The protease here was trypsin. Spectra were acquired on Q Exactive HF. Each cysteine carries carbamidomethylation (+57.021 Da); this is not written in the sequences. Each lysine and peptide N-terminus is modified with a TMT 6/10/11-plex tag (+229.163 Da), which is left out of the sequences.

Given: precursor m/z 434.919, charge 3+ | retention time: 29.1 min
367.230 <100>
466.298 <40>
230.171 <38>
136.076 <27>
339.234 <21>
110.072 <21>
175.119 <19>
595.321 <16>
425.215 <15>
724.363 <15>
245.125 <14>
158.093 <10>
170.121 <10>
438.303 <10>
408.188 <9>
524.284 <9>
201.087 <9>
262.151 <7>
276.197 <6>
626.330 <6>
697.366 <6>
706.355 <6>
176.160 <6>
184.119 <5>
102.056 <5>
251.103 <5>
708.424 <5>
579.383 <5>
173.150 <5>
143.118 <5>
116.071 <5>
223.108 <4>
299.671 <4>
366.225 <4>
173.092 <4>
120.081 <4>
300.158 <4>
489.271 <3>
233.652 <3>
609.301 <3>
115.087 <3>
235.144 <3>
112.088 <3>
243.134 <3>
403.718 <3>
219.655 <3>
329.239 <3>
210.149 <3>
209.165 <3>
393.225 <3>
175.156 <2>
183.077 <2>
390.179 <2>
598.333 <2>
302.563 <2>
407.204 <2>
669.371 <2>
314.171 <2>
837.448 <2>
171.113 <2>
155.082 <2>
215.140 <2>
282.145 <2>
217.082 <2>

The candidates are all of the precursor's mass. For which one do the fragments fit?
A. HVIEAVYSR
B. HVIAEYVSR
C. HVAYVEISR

Select A (HVIEAVYSR). Count of matched b and y ions: 13 for A, 10 for B and 7 for C.

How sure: confident, 99%
Peak annotations: 102.056 (Imm-E), 110.072 (Imm-H), 112.088 (Imm-R-NH3), 136.076 (Imm-Y), 143.118 (int AV-CO), 158.093 (y1-NH3), 171.113 (int AV), 173.092 (int EA-CO), 175.119 (y1), 183.077 (int EA-H2O), 184.119 (b1²⁺), 201.087 (int EA), 215.140 (int IE-CO), 223.108 (int YS-CO), 230.171 (cleaved tag), 233.652 (b2²⁺), 243.134 (int IE), 245.125 (y2-NH3), 251.103 (int YS), 262.151 (y2), 282.145 (int EAV-H2O), 300.158 (int EAV), 314.171 (int IEA), 339.234 (a1), 367.230 (b1), 407.204 (y3-H2O), 408.188 (y3-NH3), 425.215 (y3), 438.303 (a2), 466.298 (b2), 524.284 (y4), 579.383 (b3), 595.321 (y5), 706.355 (y6-H2O), 708.424 (b4), 724.363 (y6), 837.448 (y7)